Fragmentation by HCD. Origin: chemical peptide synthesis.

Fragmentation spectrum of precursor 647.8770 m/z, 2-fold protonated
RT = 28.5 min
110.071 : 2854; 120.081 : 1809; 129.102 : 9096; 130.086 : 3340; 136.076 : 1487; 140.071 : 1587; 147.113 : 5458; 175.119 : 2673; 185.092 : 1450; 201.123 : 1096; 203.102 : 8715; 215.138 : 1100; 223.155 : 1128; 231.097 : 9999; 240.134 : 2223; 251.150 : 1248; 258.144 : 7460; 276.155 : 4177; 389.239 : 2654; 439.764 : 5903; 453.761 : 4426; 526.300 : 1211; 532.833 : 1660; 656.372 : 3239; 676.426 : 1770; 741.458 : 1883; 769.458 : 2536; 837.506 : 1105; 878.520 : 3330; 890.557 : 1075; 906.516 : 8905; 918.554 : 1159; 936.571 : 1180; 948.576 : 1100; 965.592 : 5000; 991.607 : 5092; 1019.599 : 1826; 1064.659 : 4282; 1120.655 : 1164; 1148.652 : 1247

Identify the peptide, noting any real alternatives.
TEVGLRIHIEK 99%

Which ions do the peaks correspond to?
110.071: immonium H, 129.102: y1-H2O, 130.086: y1-NH3, 147.113: y1, 203.102: a2, 223.155: internal IH-CO, 231.097: b2, 251.150: internal IH, 258.144: y2-H2O, 276.155: y2, 389.239: y3, 453.761: b8++, 526.300: y4, 532.833: y9++, 656.372: b6, 741.458: a7, 769.458: b7, 878.520: a8, 890.557: y7-H2O, 906.516: b8, 965.592: y8, 991.607: a9, 1019.599: b9, 1064.659: y9, 1120.655: a10, 1148.652: b10